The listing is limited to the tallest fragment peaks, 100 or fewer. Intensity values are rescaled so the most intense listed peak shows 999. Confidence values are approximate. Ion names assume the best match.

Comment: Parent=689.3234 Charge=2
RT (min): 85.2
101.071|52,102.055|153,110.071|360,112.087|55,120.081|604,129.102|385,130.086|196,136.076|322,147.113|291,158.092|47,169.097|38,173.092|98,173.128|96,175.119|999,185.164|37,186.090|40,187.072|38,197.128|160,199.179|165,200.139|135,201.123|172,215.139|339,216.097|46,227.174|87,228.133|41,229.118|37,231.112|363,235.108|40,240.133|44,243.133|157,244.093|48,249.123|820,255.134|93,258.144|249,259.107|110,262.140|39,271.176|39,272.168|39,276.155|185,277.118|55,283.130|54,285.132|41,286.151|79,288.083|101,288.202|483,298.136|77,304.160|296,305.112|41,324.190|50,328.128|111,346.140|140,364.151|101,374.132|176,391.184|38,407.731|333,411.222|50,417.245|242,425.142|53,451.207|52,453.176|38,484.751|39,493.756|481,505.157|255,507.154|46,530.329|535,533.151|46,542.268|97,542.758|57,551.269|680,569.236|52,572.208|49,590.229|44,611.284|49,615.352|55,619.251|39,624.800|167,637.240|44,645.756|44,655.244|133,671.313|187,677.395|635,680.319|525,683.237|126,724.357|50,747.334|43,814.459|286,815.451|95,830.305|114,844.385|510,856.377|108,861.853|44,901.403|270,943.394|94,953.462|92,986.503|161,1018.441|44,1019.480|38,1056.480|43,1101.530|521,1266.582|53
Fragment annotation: {"102.055": "a1", "110.071": "H immonium", "112.087": "R-NH3 immonium", "120.081": "F immonium", "158.092": "y1-NH3", "175.119": "y1", "199.179": "internal-LL-CO", "215.139": "internal-LE-CO", "227.174": "internal-LL", "243.133": "internal-LE", "249.123": "a2", "259.107": "b2-H2O", "277.118": "b2", "285.132": "internal-HF", "286.151": "y2-H2O", "288.083": "internal-N[Deamidated]GD", "304.160": "y2", "364.151": "a3", "374.132": "b3-H2O", "407.731": "y6 2+", "417.245": "y3", "425.142": "internal-N[Deamidated]GDH", "484.751": "y8-H2O 2+", "493.756": "y8 2+", "530.329": "y4", "542.268": "y9-H2O 2+", "542.758": "y9-NH3 2+", "551.269": "y9 2+", "624.800": "y10 2+", "677.395": "y5", "680.319": "precursor-H2O 2+", "683.237": "b6-H2O", "814.459": "y6", "830.305": "b7-H2O", "943.394": "b8-H2O", "986.503": "y8", "1056.480": "b9-H2O", "1101.530": "y9"}
ID: EFN[Deamidated]GDHFLLER [99%]
Calculated mass: 1376.6361 Da; Precursor neutral mass: 1376.632 Da; Order not shown by the fragments: G4-D5

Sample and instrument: The material is from Homo sapiens. Conditions of this sample: material: ejaculated spermatozoa. Peptides were generated by digestion with trypsin. Fragmentation used: HCD.